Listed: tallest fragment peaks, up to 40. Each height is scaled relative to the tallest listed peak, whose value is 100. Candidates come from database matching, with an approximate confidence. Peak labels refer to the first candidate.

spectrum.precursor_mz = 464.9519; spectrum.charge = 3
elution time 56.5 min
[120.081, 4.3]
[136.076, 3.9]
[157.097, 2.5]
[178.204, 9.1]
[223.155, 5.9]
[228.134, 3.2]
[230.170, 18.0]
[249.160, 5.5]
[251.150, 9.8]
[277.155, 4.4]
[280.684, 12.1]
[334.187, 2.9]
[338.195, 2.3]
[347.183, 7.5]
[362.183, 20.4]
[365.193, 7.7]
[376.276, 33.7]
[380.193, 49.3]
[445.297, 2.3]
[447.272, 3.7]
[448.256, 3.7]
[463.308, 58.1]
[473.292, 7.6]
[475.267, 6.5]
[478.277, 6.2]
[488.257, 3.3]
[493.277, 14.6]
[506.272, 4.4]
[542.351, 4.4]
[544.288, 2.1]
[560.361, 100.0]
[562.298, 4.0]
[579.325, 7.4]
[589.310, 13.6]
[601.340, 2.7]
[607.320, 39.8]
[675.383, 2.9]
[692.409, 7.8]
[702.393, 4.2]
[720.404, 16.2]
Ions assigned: 223.155 (y2-H2O 2+) | 228.134 (internal IN) | 230.170 (intact tag) | 251.150 (internal LH) | 280.684 (y3 2+) | 362.183 (b3-H2O) | 365.193 (internal HIN) | 376.276 (y1) | 380.193 (b3) | 445.297 (y2-H2O) | 463.308 (y2) | 475.267 (b4-H2O) | 478.277 (internal LHIN) | 493.277 (b4) | 542.351 (y3-H2O) | 560.361 (y3) | 579.325 (a5) | 589.310 (b5-H2O) | 607.320 (b5) | 692.409 (a6) | 702.393 (b6-H2O) | 720.404 (b6)
Likeliest peptide: ELHINLIPSK[+229.1629] (confidence 0.99)
Monoisotopic mass: 1391.8339 Da
Precursor mass error: -0.0 ppm
Explained intensity: 85%
Bond coverage: 7 of 9
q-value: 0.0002
Protein's organism: Mus musculus
Neutral mass: 1391.834 Da
Order taken from the database: E1-H3

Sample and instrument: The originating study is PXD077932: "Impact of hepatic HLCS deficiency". The biological source of the sample is Mus musculus. For digestion, trypsin was used. Note that the data were acquired on Orbitrap Fusion Lumos with HCD fragmentation.